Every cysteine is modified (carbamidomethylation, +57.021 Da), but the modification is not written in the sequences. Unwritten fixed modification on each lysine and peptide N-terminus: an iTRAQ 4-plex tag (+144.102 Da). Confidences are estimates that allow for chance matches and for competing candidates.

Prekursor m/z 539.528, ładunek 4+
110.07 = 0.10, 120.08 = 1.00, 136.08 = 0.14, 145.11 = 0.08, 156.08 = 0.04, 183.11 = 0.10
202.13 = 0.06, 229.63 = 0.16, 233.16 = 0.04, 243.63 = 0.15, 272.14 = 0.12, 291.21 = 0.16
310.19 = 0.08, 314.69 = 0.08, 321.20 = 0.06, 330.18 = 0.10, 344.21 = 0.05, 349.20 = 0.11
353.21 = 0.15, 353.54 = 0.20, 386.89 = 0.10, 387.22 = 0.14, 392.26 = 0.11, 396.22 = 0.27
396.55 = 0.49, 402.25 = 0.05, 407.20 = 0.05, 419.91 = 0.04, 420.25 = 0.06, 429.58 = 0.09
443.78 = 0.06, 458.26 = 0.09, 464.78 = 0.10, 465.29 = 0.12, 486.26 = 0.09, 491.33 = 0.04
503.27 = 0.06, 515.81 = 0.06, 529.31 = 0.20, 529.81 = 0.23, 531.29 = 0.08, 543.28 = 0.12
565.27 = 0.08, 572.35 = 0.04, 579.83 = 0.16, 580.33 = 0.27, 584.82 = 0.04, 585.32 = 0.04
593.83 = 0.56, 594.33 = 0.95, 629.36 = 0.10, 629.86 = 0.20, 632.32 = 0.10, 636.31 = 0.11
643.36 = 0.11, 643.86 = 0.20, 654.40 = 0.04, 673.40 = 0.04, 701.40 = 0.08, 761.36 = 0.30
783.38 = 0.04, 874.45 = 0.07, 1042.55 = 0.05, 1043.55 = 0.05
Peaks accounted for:
ion	m/z
Imm-F	120.08
Imm-Y	136.08
tag ion	145.11
y1+	291.21
y2+	392.26
y3+	491.33
y7++	529.81
b4+	565.27
y8-H2O++	584.82
y8-NH3++	585.32
b5+	636.31
y4+	654.40
b6+	783.38
Top candidate: FSADAFADQLYQYVTK [almost certain]
Mods: only the fixed ones; Chemical formula: C95[13C]6H147N21[15N]2O29; Matched intensity: 23%; Cleavages seen: 8 of 15; Species: Mus musculus; Measured neutral mass: 2154.083 Da; Order not fixed by the main ion series: F1-D4, A7-Q9, L10-Q12

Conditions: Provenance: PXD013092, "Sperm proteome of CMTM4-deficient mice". Sample origin: Mus musculus. Conditions of this sample: material: sperm; itraq mix: Cmtm4 knockout and wild type. enzyme=trypsin. Spectra were acquired on Q Exactive.